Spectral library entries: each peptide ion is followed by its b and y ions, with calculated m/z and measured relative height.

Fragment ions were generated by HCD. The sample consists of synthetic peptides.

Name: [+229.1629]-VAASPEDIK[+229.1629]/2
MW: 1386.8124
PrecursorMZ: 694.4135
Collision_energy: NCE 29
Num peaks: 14
329.239 450 b(1)
376.276 270 y(1)
400.276 330 b(2)
471.313 380 b(3)
489.360 999 y(2)
558.345 649 b(4)
604.387 140 y(3)
784.440 100 b(6)
830.482 699 y(5)
899.467 999 b(7)
917.514 420 y(6)
988.551 300 y(7)
1012.551 150 b(8)
1059.588 709 y(8)

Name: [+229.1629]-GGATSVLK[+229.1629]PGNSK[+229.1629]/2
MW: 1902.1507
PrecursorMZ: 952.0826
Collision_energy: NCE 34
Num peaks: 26
287.192 30 b(1)
344.213 30 b(2)
376.276 90 y(1)
415.250 90 b(3)
463.308 90 y(2)
516.298 90 b(4)
544.845 80 y(6)^2
577.351 20 y(3)
586.874 210 b(8)^2
601.387 60 y(7)^2
603.330 120 b(5)
634.372 30 y(4)
650.921 30 y(8)^2
702.398 190 b(6)
720.932 40 b(11)^2
731.425 999 y(5)
744.961 40 y(10)^2
764.448 30 b(12)^2
808.990 40 y(12)^2
815.482 190 b(7)
1088.683 170 y(6)
1172.740 519 b(8)
1201.767 110 y(7)
1300.835 50 y(8)
1387.867 40 y(9)
1488.915 40 y(10)

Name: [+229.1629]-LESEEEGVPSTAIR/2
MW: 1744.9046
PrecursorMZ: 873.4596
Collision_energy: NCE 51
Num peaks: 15
175.119 999 y(1)
288.203 90 y(2)
343.254 609 b(1)
359.240 100 y(3)
460.288 40 y(4)
472.297 649 b(2)
547.320 20 y(5)
559.329 300 b(3)
644.373 80 y(6)
688.371 430 b(4)
800.462 40 y(8)
817.414 360 b(5)
929.505 10 y(9)
946.457 170 b(6)
1003.478 160 b(7)

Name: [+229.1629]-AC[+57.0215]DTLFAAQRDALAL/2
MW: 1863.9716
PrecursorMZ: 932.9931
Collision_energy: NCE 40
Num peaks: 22
132.102 70 y(1)
203.139 70 y(2)
301.207 549 b(1)
461.238 180 b(2)
576.265 989 b(3)
658.388 50 y(6)
677.313 619 b(4)
739.867 220 b(11)^2
775.385 90 b(12)^2
786.447 50 y(7)
790.397 999 b(5)
831.927 60 b(13)^2
857.484 140 y(8)
928.521 140 y(9)
937.465 599 b(6)
1008.502 500 b(7)
1075.589 150 y(10)
1079.539 170 b(8)
1188.674 120 y(11)
1207.598 40 b(9)
1289.721 400 y(12)
1404.748 60 y(13)

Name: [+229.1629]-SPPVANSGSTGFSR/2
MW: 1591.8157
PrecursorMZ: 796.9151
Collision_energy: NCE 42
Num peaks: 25
175.119 420 y(1)
262.151 90 y(2)
317.202 999 b(1)
409.219 50 y(3)
414.255 70 b(2)
466.241 150 y(4)
511.308 10 b(3)
567.289 90 y(5)
590.291 40 y(12)^2
610.376 210 b(4)
638.818 140 y(13)^2
654.321 50 y(6)
681.413 130 b(5)
711.342 150 y(7)
795.456 50 b(6)
798.374 150 y(8)
882.488 20 b(7)
912.417 160 y(9)
939.510 20 b(8)
983.454 300 y(10)
1026.542 10 b(9)
1082.522 100 y(11)
1179.575 220 y(12)
1276.628 230 y(13)
1418.711 20 b(13)

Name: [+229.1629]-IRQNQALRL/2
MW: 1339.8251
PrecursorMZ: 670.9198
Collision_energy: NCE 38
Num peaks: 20
288.203 118 y(2)
343.254 215 b(1)
371.232 196 b(4)^2
401.287 39 y(3)
435.261 157 b(5)^2
470.780 450 b(6)^2
472.324 78 y(4)
499.355 176 b(2)
499.796 78 y(8)^2
527.322 372 b(7)^2
600.383 98 y(5)
605.372 999 b(8)^2
627.414 59 b(3)
714.426 118 y(6)
741.457 78 b(4)
842.484 255 y(7)
869.515 157 b(5)
940.553 118 b(6)
998.585 59 y(8)
1053.637 294 b(7)

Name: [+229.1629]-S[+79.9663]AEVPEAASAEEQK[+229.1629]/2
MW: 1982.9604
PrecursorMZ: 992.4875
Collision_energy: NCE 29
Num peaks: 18
376.276 180 y(1)
397.169 170 b(1)
468.206 30 b(2)
504.334 150 y(2)
597.248 320 b(3)
633.377 120 y(3)
644.833 20 y(10)^2
696.317 849 b(4)
762.419 70 y(4)
833.457 70 y(5)
920.489 150 y(6)
922.412 90 b(6)
1062.563 140 y(8)
1191.605 20 y(9)
1288.658 999 y(10)
1387.727 150 y(11)
1516.769 50 y(12)
1587.806 90 y(13)

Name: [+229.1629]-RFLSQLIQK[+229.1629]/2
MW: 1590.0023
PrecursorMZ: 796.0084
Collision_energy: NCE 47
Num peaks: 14
376.276 999 y(1)
386.271 837 b(1)
431.261 108 b(5)^2
504.334 567 y(2)
533.340 149 b(2)
617.418 230 y(3)
646.424 81 b(3)
730.502 95 y(4)
733.456 554 b(4)
861.514 189 b(5)
945.593 95 y(6)
974.598 95 b(6)
1087.682 81 b(7)
1215.741 67 b(8)

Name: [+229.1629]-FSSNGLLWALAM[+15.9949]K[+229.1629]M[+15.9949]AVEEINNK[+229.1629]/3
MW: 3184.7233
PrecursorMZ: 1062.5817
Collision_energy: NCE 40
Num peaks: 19
376.276 789 y(1)
377.239 310 b(1)
464.271 230 b(2)
490.319 320 y(2)
551.303 140 b(3)
604.362 480 y(3)
665.346 270 b(4)
717.446 250 y(4)
722.367 609 b(5)
835.451 969 b(6)
846.488 190 y(5)
948.535 999 b(7)
975.531 270 y(6)
1074.599 150 y(7)
1134.615 370 b(8)
1145.636 180 y(8)
1205.652 420 b(9)
1318.736 190 b(10)
1389.773 100 b(11)

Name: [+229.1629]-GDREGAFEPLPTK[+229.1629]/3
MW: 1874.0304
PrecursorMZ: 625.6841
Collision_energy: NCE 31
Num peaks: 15
287.692 400 y(3)^2
376.276 100 y(1)
392.760 50 y(5)^2
402.219 50 b(2)
477.323 100 y(2)
481.748 100 b(7)^2
546.270 749 b(8)^2
574.376 999 y(3)
594.796 400 b(9)^2
651.338 549 b(10)^2
687.460 50 y(4)
737.417 50 y(11)^2
784.513 350 y(5)
1091.532 150 b(8)
1301.669 50 b(10)

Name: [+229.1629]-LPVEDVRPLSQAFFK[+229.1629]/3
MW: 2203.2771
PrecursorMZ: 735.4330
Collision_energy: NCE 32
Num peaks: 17
343.254 260 b(1)
376.276 30 y(1)
519.811 50 b(7)^2
523.344 20 y(2)
539.375 10 b(3)
583.842 20 y(8)^2
668.418 20 b(4)
670.413 20 y(3)
711.427 999 y(10)^2
741.450 20 y(4)
768.940 30 y(11)^2
783.445 420 b(5)
833.462 10 y(12)^2
915.012 20 b(14)^2
931.522 480 y(14)^2
956.540 20 y(6)
1166.677 50 y(8)